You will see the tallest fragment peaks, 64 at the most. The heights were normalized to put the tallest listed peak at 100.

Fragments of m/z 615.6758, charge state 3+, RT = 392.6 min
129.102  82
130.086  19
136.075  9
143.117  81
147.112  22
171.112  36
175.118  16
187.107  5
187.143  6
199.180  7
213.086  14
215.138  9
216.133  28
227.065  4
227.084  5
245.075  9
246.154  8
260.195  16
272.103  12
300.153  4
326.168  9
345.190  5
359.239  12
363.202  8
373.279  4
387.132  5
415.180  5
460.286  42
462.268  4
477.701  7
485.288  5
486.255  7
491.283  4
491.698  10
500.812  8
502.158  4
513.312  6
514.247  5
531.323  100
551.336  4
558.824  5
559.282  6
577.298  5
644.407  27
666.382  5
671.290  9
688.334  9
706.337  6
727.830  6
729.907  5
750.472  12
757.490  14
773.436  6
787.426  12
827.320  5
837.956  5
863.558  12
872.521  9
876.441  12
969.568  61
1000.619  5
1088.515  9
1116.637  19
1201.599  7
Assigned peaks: 175.118 is y1; 246.154 is y2; 359.239 is y3; 460.286 is y4; 531.323 is y5; 644.407 is y6; 757.490 is y7; 872.521 is y8; 969.568 is y9; 485.288 is y9^2; 1116.637 is y10; 558.824 is y10^2; 666.382 is y12^2; 773.436 is y14^2; 837.956 is y15^2; 171.112 is b2; 300.153 is b3; 415.180 is b4; 514.247 is b5; 876.441 is b8; 1088.515 is b10; 1201.599 is b11; 513.312 is y5-18; 143.117 is a2; 486.255 is a5; 187.107 is internal-VS; 187.143 is internal-TL-28; 213.086 is internal-PD; 215.138 is internal-TL; 216.133 is internal-SK; 227.065 is internal-ED-18; 245.075 is internal-ED; 326.168 is internal-PDL; 345.190 is internal-SKF-18; 363.202 is internal-SKF; 462.268 is internal-VSKF
Candidates:
1. GLEDVSKFPDLIATLAR: 99%
Formula: C83H137N21O26; Calculated monoisotopic mass: 1844.0044 Da; Explained intensity: 66%; Bonds covered: 14 of 16; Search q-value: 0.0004; Source protein: Dipeptidase (TRIADDRAFT_37552, B3RVF5); Precursor neutral mass: 1844.006 Da; Order taken from the database: G1-L2, S6-K7

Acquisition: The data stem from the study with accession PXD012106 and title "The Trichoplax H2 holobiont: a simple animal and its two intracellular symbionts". The sample was obtained from Trichoplax sp. H2. Conditions of this sample: material: whole animals. Protein digestion was performed with trypsin. Instrument and fragmentation method: Q Exactive, HCD.